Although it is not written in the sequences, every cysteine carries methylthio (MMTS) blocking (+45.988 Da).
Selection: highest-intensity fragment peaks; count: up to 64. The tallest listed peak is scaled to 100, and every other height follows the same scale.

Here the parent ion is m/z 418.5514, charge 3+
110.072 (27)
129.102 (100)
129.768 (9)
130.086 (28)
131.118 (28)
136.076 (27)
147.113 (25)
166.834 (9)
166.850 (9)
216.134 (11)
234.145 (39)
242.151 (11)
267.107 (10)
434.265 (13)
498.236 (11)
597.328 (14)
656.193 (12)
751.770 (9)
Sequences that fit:
#1 LQDGDKYSISK | 99%
PTMs: none
Formula: C54H88N14O20
Theoretical neutral mass: 1252.6299 Da
Precursor error: +1.9 ppm
Cleavages seen: 5 of 10
Source protein: LOW QUALITY PROTEIN: twitchin-like (LOC103512392, A0A3Q0IZK0)
Residues: 1487-1497
Protein's organism: Diaphorina citri
Order taken from the database: L1-Q2, D3-K6, S8-I9
Matched peaks: y1-H2O at 129.10, y1-NH3 at 130.09, Imm-Y at 136.08, y1 at 147.11, y2-H2O at 216.13, y2 at 234.15, b2 at 242.15, y4 at 434.27, y9-NH3++ at 498.24, y5 at 597.33

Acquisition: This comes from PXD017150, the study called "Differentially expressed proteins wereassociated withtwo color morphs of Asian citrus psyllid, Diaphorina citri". The sample analysed here came from Diaphorina citri. For digestion, trypsin was used. The instrument used was Q Exactive.